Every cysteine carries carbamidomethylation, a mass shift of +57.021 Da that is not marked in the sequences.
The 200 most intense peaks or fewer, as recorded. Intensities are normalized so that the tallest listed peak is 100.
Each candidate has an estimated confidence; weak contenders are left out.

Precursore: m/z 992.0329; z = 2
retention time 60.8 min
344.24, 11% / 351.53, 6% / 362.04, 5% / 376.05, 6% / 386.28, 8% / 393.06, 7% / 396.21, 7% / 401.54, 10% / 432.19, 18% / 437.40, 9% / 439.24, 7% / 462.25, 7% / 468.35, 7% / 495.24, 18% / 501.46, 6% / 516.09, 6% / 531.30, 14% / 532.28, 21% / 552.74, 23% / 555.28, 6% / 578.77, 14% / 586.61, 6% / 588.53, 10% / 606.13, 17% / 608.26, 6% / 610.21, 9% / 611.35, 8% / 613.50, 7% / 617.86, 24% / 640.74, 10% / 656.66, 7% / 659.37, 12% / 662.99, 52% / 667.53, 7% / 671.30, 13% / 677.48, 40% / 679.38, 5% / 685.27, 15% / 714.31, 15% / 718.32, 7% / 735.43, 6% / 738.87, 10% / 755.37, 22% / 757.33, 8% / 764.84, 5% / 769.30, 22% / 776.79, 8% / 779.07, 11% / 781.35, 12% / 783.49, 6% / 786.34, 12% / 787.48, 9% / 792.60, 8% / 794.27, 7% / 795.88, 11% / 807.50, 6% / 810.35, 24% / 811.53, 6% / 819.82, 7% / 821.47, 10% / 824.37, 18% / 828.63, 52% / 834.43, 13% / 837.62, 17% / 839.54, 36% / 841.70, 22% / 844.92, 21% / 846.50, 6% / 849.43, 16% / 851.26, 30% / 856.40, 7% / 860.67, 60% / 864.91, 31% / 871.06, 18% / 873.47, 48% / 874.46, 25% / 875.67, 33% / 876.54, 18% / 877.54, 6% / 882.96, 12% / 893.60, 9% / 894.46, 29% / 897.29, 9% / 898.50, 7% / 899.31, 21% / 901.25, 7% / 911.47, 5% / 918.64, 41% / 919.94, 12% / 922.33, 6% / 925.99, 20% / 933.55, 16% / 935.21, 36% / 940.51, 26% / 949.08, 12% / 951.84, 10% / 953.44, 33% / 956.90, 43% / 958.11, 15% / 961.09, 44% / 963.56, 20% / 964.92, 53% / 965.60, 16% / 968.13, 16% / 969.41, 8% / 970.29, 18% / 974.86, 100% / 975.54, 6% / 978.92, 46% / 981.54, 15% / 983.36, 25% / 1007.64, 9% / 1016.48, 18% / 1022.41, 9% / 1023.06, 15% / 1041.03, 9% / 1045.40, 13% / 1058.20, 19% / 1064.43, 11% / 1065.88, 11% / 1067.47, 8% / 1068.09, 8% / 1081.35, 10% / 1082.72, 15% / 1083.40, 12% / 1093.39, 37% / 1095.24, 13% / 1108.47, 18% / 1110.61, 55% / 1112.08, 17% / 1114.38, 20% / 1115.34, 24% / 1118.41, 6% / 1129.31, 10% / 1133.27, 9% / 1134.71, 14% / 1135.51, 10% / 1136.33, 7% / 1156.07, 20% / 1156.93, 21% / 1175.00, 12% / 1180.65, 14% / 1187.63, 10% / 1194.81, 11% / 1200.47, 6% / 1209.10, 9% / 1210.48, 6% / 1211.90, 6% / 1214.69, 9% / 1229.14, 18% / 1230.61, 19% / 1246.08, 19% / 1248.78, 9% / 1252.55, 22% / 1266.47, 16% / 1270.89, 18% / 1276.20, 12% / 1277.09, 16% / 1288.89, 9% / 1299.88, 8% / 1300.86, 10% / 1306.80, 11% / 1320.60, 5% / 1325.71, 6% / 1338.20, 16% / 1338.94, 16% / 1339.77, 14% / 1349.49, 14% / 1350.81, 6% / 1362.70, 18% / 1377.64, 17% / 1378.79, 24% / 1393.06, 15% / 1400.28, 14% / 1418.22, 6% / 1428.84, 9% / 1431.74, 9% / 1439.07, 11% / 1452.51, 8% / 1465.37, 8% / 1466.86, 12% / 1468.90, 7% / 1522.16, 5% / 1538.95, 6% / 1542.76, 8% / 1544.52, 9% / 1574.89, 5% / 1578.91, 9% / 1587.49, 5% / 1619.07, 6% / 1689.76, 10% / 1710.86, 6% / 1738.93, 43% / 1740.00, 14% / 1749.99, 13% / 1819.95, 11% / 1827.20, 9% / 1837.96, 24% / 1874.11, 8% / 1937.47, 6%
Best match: FVERIGFFNPVASGSEVK (confidence 90%)
Mods: none
Molecular formula: C92H139N23O26
Share of listed intensity explained: 12%
Backbone bonds with an ion: 8 of 17
Measured neutral mass: 1982.051 Da
Fragment matches:
ion	m/z
y4	462.25
y7	677.48
y9	873.47
y9²⁺	437.40
y11	1134.71
y17²⁺	918.64
b3	376.05
b4	532.28
b7	849.43
b9	1110.61
b11	1306.80
b12	1377.64
y7-H2O	659.37
y9-NH3	856.40
y13-H2O	1320.60
b6-NH3	685.27
b17-NH3	1819.95
a7	821.47
y9 M+1	874.46
y11 M+1	1135.51

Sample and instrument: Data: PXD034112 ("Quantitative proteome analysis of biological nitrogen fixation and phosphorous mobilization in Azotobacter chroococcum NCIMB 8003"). Sample details: organism: Azotobacter chroococcum; strain: NCIMB 8003; material: cells. The sample was digested using trypsin. MS/MS on Orbitrap Fusion, fragmentation by CID. Fragment tolerance: 0.5 m/z.